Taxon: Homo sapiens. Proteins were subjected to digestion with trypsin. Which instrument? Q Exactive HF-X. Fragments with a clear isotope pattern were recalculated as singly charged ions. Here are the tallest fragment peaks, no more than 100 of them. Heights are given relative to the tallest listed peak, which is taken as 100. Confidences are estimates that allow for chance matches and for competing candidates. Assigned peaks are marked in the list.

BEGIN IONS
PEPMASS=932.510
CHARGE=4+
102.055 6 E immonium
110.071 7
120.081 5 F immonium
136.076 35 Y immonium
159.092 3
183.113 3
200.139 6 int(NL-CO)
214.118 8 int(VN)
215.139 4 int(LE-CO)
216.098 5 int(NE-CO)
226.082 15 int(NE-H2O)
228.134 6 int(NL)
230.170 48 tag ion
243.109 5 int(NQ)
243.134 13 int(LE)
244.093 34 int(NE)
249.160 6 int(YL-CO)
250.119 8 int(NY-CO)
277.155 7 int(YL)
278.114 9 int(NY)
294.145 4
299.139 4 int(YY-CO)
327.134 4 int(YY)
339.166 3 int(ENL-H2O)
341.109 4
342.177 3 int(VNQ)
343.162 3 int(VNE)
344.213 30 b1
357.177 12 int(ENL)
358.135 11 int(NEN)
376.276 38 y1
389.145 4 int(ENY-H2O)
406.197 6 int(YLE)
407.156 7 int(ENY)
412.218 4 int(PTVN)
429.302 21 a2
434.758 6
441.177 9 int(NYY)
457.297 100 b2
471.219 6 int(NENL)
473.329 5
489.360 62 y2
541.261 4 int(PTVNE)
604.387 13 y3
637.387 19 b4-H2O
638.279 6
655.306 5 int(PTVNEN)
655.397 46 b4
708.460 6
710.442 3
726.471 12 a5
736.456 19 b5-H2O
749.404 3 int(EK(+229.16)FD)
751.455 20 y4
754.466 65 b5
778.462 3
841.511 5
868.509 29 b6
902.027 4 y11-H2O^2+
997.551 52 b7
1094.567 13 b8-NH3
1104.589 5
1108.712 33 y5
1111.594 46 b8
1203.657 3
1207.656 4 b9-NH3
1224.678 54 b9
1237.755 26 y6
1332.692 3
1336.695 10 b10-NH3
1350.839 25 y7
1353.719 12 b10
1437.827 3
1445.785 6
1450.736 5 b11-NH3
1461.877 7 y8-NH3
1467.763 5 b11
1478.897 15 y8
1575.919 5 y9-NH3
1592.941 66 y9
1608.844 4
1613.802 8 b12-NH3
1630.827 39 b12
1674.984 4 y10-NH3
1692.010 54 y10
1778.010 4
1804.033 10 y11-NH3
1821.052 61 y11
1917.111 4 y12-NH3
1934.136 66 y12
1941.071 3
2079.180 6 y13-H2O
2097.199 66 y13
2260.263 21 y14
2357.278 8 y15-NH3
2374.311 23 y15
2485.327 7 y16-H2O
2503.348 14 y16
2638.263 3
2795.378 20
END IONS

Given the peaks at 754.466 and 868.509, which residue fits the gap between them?
Gap 114.043: asparagine (N), residue mass 114.043.

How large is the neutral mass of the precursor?
3726.011 Da, obtained as 4 × (m/z − 1.00728).

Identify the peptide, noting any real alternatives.
1. (+229.16)-NIPTVNENLENYYLEVNQLEK(+229.16)FDIK(+229.16) (very high)

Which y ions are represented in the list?
y1, y2, y3, y4, y5, y6, y7, y8, y9, y10, y11, y12, y13, y14, y15 and y16.

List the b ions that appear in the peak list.
b1, b2, b4, b5, b6, b7, b8, b9, b10, b11 and b12.

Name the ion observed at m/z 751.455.
At m/z 751.455: y4, corresponding to the last 4 residues (FDIK), charge 1+.